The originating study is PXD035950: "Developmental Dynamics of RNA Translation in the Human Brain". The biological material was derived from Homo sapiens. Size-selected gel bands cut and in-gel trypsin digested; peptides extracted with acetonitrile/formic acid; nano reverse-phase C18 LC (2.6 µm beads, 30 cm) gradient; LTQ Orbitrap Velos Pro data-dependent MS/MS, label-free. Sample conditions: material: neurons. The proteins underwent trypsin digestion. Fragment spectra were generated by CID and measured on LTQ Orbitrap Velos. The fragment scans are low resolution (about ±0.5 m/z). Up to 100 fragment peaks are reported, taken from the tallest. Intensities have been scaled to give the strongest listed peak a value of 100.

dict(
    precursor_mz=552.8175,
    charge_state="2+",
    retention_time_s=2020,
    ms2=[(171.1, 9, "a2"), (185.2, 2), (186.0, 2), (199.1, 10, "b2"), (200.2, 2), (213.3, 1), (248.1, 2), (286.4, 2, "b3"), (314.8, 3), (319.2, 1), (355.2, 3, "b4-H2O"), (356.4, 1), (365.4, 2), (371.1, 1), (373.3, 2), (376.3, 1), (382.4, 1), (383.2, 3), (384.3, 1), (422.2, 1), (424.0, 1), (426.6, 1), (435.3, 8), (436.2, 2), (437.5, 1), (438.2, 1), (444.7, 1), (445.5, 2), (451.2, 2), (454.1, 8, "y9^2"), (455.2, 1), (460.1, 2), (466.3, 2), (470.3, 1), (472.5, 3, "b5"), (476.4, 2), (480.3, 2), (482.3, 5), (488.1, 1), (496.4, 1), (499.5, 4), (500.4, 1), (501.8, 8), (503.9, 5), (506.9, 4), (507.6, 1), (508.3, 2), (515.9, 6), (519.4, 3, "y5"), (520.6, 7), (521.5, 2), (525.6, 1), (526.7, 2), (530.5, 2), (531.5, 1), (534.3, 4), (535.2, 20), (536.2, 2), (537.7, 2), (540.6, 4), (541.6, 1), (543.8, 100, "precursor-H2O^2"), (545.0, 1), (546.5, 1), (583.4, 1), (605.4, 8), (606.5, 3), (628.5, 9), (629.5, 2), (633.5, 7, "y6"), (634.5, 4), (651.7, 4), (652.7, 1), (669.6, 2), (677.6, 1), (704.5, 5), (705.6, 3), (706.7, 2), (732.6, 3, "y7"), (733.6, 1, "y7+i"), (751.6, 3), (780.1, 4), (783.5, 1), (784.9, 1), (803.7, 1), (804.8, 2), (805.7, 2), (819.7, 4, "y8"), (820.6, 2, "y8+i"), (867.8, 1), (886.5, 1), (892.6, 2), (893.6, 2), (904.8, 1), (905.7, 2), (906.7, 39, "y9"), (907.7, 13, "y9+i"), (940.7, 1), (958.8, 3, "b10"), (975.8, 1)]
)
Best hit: VVSSVNTVATK
Conf.: 99%
Modifications: none
Elemental formula: C47H85N13O17
Calculated mass: 1103.6186 Da
Matched intensity: 50%
Bonds covered: 6 of 10
Species: Homo sapiens
Residues the ladder does not order: T7-T10